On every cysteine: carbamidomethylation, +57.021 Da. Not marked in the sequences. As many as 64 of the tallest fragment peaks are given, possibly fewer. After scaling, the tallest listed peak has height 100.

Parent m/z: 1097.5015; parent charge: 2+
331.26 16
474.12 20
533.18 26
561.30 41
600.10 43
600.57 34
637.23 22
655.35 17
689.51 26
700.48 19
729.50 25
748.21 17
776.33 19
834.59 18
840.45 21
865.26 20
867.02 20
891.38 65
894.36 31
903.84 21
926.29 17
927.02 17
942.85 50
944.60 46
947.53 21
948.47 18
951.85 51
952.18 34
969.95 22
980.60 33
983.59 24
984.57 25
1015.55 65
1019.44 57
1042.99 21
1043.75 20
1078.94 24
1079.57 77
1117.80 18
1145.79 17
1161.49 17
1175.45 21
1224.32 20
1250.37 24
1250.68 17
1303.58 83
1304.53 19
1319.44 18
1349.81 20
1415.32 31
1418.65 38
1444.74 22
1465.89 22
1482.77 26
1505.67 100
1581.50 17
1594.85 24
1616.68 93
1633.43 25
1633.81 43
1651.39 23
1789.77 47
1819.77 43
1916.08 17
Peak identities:
y6 600.10
y7 729.50
y9 944.60
y10 1015.55
y11 1175.45
y13 1303.58
y14 1418.65
y15 1505.67
y16 1633.81
y17(2+) 867.02
y18 1789.77
y19(2+) 951.85
b5 561.30
b6 689.51
b7 776.33
b8 891.38
b10 1019.44
b12 1250.37
b14 1465.89
b15 1594.85
b18 1819.77
y8-NH3 840.45
b11-H2O 1161.49
b13-H2O 1319.44
a5 533.18
y13 M+1 1304.53
Proposed peptides:
#1 YQIGVQSDGACASQEGPALDK [near certain]
Modified residues: only the fixed ones; Formula: C91H144N26O35S; Precursor error: -5.6 ppm; Source protein: LOV domain-containing protein (AB1Y20_009768, A0AB34K2J2); Residues: 3198-3218; Neutral mass: 2192.988 Da; Stretches of unproven order: Y1-Q2, G9-A10, S13-Q14, G16-A18, L19-K21

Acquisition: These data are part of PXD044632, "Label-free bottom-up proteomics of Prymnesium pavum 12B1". Sampled organism(s): Prymnesium parvum. The digestion used trypsin. The mass spectrometer used was Orbitrap Fusion, with CID as the fragmentation method. The fragment scans are low resolution (about ±0.5 m/z).